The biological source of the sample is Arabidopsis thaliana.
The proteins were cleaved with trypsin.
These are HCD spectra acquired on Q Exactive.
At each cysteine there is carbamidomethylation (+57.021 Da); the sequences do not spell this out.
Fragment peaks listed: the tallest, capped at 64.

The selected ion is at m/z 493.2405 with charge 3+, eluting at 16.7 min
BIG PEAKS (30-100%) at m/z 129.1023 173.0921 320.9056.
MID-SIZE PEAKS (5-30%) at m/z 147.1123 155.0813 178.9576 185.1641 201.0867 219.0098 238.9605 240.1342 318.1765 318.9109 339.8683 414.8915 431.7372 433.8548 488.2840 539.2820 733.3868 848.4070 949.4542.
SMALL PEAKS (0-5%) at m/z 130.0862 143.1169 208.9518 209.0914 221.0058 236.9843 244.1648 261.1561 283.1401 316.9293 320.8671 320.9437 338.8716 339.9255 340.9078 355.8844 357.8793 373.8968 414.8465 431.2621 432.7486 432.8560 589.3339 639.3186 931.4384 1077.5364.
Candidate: AEAEKTDGSTGIGNK (99%)
Calculated monoisotopic mass: 1476.7056 Da | Backbone bonds with an ion: 11 of 14 | Species: Arabidopsis thaliana | Order taken from the database: A1-E2, A3-E4, G8-S9
Peak identities: 129.1023 -> y1-H2O, 130.0862 -> y1-NH3, 147.1123 -> y1, 173.0921 -> a2, 201.0867 -> b2, 261.1561 -> y2, 318.1765 -> y3, 431.2621 -> y4, 488.2840 -> y5, 539.2820 -> y11^2, 589.3339 -> y6, 639.3186 -> y13^2, 733.3868 -> y8, 848.4070 -> y9, 931.4384 -> y10-H2O, 949.4542 -> y10, 1077.5364 -> y11